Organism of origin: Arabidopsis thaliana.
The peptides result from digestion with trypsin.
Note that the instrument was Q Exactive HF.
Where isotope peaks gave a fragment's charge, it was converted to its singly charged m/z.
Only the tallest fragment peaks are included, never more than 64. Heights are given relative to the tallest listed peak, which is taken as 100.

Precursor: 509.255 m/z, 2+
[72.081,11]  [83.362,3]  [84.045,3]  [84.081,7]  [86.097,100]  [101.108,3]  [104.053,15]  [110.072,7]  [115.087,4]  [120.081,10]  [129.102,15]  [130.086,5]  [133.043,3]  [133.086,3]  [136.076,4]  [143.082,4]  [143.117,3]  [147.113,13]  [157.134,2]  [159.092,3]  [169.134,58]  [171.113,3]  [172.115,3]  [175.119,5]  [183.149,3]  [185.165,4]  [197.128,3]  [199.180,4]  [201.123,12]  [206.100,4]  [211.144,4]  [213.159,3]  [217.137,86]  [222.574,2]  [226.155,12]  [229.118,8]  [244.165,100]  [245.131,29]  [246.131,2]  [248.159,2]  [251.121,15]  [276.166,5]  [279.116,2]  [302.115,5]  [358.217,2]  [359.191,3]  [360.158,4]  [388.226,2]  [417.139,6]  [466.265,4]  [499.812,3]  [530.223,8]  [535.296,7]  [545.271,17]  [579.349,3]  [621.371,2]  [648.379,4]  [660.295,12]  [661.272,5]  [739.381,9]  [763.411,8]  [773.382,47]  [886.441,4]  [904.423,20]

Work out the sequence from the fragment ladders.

Precursor m/z 509.255, charge 2+, neutral mass 1016.495 Da.

y-ion series, C-terminus onward, starting at 19.018 (water plus a proton):
y1 147.113: +128.095 = K
y2 244.165: +97.052 = P
y3 359.191: +115.026 = D
y4 545.271: +186.080 = W
y5 660.295: +115.024 = D
y6 773.382: +113.087 = L/I
y7 904.423: +131.041 = M
Between the last y ion and the whole peptide (MH+): 113.08 = L/I

b ions in order from the N-terminus, measured from a proton (1.007):
b2 245.131: +244.124 = a gap consistent with F + P, or L/I + M
b3 358.217: +113.086 = L/I

Record: peptide IMLDWDPK, matched; mass 1016.500 Da, calculated. The ladders do not distinguish L from I.

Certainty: 99%
Fragment matches: 84.081 imm K-NH3; 86.097 imm L/I; 101.108 imm K; 104.053 imm M; 129.102 y1-H2O+; 130.086 y1-NH3+; 147.113 y1+; 159.092 imm W; 201.123 int(LD-CO); 217.137 a2+; 226.155 y2-H2O+; 229.118 int(LD); 244.165 y2+; 245.131 b2+; 302.115 int(DW); 358.217 b3+; 359.191 y3+; 360.158 int(MLD); 417.139 int(DWD); 530.223 int(LDWD); 545.271 y4+; 660.295 y5+; 773.382 y6+; 904.423 y7+